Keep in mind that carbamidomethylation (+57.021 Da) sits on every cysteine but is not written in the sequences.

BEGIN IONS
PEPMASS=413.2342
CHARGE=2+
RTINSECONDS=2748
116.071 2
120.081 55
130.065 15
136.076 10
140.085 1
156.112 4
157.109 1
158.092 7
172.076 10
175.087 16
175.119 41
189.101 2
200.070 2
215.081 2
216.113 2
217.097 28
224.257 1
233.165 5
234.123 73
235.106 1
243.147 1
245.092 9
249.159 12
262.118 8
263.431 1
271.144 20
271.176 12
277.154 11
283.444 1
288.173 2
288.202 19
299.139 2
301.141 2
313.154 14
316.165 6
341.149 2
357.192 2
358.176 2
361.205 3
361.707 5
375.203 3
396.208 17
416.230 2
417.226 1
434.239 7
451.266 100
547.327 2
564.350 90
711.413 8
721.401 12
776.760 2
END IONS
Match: NFLYLR
Estimated confidence: 99%
Mods: none
Elemental formula: C40H60N10O9
Theoretical neutral mass: 824.4545 Da
Precursor error: -0.8 ppm
Organism: Homo sapiens
Precursor neutral mass: 824.454 Da
Peak assignments:
* 451.266 = y3+
* 564.350 = y4+
* 234.123 = a2+
* 120.081 = immonium F
* 175.119 = y1+
* 288.202 = y2+
* 249.159 = internal LY-CO
* 271.176 = y2-NH3+
* 277.154 = internal LY
* 136.076 = immonium Y
* 245.092 = b2-NH3+
* 711.413 = y5+
* 262.118 = b2+
* 158.092 = y1-NH3+
* 434.239 = y3-NH3+
* 375.203 = b3+
* 547.327 = y4-NH3+
* 357.192 = b3-H2O+
* 358.176 = b3-NH3+
* 157.109 = y1-H2O+

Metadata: Derived from Homo sapiens. enzyme=trypsin. Frag. method: HCD.